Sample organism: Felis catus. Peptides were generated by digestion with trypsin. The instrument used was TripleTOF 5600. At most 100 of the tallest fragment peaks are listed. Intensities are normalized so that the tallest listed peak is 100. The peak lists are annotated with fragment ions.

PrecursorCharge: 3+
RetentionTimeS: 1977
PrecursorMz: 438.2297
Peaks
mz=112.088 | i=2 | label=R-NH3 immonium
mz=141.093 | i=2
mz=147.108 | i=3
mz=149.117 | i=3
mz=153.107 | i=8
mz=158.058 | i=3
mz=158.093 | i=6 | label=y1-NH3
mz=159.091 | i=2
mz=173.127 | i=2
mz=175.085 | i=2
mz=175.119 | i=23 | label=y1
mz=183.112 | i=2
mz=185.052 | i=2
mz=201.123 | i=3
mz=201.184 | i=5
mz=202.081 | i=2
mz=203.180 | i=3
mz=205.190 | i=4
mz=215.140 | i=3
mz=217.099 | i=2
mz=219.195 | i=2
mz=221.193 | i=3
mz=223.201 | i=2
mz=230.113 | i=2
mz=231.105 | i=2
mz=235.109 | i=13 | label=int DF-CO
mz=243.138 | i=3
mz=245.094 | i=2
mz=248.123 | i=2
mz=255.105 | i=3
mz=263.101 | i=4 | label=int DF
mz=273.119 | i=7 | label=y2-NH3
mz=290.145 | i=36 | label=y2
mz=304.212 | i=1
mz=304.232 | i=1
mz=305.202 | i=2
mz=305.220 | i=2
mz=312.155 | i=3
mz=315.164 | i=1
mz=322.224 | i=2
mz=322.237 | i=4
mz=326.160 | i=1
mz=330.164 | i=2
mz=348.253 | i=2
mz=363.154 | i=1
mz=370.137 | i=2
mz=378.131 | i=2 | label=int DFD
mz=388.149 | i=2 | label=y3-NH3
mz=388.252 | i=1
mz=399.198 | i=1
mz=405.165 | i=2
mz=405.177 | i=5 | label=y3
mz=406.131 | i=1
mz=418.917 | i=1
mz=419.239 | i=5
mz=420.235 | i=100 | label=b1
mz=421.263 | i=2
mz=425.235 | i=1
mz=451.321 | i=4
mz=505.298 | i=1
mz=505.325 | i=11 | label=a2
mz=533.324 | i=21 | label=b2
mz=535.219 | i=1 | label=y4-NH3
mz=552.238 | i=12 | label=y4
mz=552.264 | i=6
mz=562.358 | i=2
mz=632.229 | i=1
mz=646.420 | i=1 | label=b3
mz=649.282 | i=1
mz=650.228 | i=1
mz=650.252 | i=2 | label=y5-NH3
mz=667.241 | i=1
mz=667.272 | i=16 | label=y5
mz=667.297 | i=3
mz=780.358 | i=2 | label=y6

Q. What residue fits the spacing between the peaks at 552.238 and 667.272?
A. The distance between the peaks is 115.034, which fits the residue mass of aspartate (D), 115.027.

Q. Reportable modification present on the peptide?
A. Yes - an iTRAQ 8-plex tag on the N-terminus.

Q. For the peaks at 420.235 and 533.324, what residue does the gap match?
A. The gap comes to 113.089. The residue that fits is leucine or isoleucine (L/I), residue mass 113.084.

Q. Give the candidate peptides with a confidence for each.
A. [iTRAQ8plex]-DLIDFDDR
Assignment confidence: 0.99

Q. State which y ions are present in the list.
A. y1, y2, y3, y4, y5 and y6.

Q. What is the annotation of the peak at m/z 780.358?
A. Peak m/z 780.358 -> y6: the last 6 residues (IDFDDR), charge 1+.

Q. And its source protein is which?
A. SH3 domain-containing protein (DSP, A0ABI7XPD1), residues 2085 to 2092.

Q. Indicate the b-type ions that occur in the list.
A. b1, b2 and b3.